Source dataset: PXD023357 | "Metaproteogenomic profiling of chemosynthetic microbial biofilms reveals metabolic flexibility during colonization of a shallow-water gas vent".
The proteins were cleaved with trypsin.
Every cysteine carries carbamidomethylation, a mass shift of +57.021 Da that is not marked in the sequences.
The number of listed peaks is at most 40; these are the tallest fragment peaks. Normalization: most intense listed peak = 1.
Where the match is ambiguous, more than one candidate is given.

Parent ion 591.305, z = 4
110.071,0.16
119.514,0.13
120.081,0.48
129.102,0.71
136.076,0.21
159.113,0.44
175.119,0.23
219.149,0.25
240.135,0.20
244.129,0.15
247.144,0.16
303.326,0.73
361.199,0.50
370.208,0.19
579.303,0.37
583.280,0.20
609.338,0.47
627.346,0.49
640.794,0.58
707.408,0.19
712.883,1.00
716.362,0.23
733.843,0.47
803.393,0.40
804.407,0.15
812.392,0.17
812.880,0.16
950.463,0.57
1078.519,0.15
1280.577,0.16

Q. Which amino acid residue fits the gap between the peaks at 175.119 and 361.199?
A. The spacing comes out at 186.080. That corresponds to tryptophan (W), residue mass 186.079.

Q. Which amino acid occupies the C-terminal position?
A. R = arginine.

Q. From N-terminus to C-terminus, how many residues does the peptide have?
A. The peptide has 21 residues.

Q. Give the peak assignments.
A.
y1 175.119
y2 361.199
y4 579.303
y5 716.362
y6 803.393
y7 950.463
y8 1078.519
y9^2+ 583.280
y10 1280.577
y10^2+ 640.794
y12^2+ 733.843
b6 627.346
b2-H2O 240.135
b6-H2O 609.338
internal-GVS 244.129
internal-GVNV 370.208
imm H 110.071
imm F 120.081

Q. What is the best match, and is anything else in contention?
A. EKGVNVIGVSVDSQFSHFAWR (high, 99%)

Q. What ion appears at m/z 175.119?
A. Peak m/z 175.119 -> y1: the last residue (R), charge 1+.

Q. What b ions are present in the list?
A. b6.

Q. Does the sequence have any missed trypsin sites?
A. 1, on the C-terminal side of K2.